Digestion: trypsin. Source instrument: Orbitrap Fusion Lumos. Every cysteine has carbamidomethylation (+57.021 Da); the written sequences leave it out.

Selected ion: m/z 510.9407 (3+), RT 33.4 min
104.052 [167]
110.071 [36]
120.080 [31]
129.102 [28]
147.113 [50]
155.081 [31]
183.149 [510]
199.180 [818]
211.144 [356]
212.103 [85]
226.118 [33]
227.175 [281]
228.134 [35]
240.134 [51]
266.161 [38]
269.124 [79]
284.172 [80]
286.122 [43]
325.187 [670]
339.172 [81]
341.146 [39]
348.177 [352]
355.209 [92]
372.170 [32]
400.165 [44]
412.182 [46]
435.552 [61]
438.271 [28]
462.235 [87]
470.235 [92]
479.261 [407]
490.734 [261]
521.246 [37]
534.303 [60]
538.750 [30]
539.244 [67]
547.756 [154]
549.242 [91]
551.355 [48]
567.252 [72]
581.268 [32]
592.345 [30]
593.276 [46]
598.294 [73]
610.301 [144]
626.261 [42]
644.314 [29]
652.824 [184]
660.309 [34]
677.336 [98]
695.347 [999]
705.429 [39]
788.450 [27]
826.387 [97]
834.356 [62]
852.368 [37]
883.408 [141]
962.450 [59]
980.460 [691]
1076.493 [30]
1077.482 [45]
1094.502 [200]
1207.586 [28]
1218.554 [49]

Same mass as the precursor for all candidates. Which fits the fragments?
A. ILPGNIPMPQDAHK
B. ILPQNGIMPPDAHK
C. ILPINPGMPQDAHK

Candidate C, ILPINPGMPQDAHK. Per candidate, the matched b and y ions number 12 for A, 7 for B and 18 for C.

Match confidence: 99%
Marked peaks:
  147.113 y1
  284.172 y2
  355.209 y3
  470.235 y4
  598.294 y5
  695.347 y6
  348.177 y6 2+
  826.387 y7
  883.408 y8
  980.460 y9
  490.734 y9 2+
  1094.502 y10
  547.756 y10 2+
  1207.586 y11
  652.824 y12 2+
  435.552 y12 3+
  227.175 b2
  551.355 b5
  705.429 b7
  129.102 y1-H2O
  266.161 y2-H2O
  581.268 y5-NH3
  677.336 y6-H2O
  339.172 y6-H2O 2+
  962.450 y9-H2O
  1076.493 y10-H2O
  1077.482 y10-NH3
  538.750 y10-H2O 2+
  539.244 y10-NH3 2+
  644.314 y12-NH3 2+
  199.180 a2
  155.081 int(PG)
  183.149 int(LP-CO)
  211.144 int(LP)
  212.103 int(NP)
  226.118 int(PQ)
  228.134 int(IN)
  269.124 int(NPG)
  286.122 int(PGM)
  325.187 int(PIN)
  341.146 int(PQD)
  400.165 int(NPGM)
  412.182 int(PQDA)
  438.271 int(LPIN)
  479.261 int(PINPG)
  549.242 int(PQDAH)
  610.301 int(PINPGM)
  626.261 int(PGMPQD)
  104.052 imm M
  110.071 imm H